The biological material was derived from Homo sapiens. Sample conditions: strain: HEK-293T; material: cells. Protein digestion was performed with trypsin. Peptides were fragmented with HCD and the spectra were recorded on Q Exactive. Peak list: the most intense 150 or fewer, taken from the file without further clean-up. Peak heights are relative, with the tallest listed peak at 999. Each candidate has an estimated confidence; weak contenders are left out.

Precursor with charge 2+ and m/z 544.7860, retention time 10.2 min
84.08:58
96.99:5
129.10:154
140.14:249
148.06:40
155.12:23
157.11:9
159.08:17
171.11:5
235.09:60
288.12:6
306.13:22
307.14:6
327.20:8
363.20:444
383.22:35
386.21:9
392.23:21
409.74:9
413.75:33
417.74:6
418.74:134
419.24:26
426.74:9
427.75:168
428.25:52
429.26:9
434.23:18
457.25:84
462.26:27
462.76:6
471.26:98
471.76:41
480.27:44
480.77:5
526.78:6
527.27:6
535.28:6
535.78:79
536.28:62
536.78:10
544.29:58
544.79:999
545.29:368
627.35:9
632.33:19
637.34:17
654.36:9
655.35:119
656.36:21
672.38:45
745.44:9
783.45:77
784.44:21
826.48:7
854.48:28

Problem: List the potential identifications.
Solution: RTQAPTKASE - 99%

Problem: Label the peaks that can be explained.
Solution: 148.06: y1, 235.09: y2, 306.13: y3, 434.23: y4, 535.28: y5, 632.33: y6, 386.21: b3, 457.25: b4, 655.35: b6, 783.45: b7, 392.23: b7++, 854.48: b8, 427.75: b8++, 471.26: b9++, 288.12: y3-H2O, 637.34: b6-H2O, 383.22: b7-H2O++, 418.74: b8-H2O++, 462.26: b9-H2O++, 429.26: a4, 627.35: a6, 535.78: precursor-H2O++, 544.79: precursor++, 159.08: int. AS, 327.20: int. PTK, 84.08: immonium K-NH3, 419.24: b8-H2O++ M+1, 428.25: b8++ M+1, 462.76: b9-H2O++ M+1, 471.76: b9++ M+1, 536.28: precursor-H2O++ M+1, 545.29: precursor++ M+1, 656.36: b6 M+1